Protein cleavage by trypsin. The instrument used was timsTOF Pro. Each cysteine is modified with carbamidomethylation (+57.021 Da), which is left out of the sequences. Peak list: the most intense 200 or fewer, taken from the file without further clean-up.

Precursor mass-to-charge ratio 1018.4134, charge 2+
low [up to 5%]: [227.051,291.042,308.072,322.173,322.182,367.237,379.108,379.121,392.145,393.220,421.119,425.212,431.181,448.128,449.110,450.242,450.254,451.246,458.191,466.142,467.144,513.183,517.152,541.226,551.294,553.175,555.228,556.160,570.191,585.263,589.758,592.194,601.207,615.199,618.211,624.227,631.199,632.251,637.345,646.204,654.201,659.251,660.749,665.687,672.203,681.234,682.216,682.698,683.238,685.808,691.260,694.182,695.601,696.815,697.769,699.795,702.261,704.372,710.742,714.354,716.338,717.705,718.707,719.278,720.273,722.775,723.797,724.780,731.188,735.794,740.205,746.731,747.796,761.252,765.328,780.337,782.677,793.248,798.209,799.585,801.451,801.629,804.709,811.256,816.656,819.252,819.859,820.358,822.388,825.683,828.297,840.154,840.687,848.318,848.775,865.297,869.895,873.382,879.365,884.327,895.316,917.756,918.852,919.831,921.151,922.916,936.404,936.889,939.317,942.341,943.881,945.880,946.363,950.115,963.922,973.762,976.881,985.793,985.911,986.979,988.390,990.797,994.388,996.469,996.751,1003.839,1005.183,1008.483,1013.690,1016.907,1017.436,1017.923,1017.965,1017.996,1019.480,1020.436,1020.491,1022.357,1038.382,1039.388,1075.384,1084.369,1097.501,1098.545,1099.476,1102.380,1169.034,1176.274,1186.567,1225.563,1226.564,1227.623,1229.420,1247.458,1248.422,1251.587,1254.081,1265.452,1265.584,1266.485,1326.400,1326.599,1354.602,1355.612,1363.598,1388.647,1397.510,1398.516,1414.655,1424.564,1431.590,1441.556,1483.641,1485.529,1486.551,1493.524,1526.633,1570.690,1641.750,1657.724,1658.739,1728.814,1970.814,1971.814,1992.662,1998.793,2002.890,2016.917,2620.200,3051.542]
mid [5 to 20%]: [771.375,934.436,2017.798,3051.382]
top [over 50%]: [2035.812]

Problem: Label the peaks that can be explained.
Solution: 322.182 y2 +FR, 393.220 y3 +A, 450.242 y4 +G, 551.294 y5 +T, 714.354 y6 +Y, 771.375 y7 +G, 934.436 y8 +Y, 1097.501 y9 +Y, 1225.563 y10 +Q, 1354.602 y11 +E, 1483.641 y12 +E, 1570.690 y13 +S, 1657.724 y14 +S, 308.072 b2 +CM[Oxidation], 379.108 b3 +A, 466.142 b4 +S, 553.175 b5 +S, 682.216 b6 +E, 811.256 b7 +E, 939.317 b8 +Q, 1102.380 b9 +Y, 1265.452 b10 +Y, 1485.529 b12 +GY, 448.128 b4-H2O, 793.248 b7-H2O, 1038.382 b9-CH4SO, 1084.369 b9-H2O, 1248.422 b10-NH3, 2035.812 precursor, 1039.388 b9-CH4SO+i, 1226.564 y10+i, 1355.612 y11+i, 1658.739 y14+i

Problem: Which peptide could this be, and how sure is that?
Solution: CM[Oxidation]ASSEEQYYGYTGAFR
Reliability: confident
Alternatives: none close

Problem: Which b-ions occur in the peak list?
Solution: b2, b3, b4, b5, b6, b7, b8, b9, b10 and b12.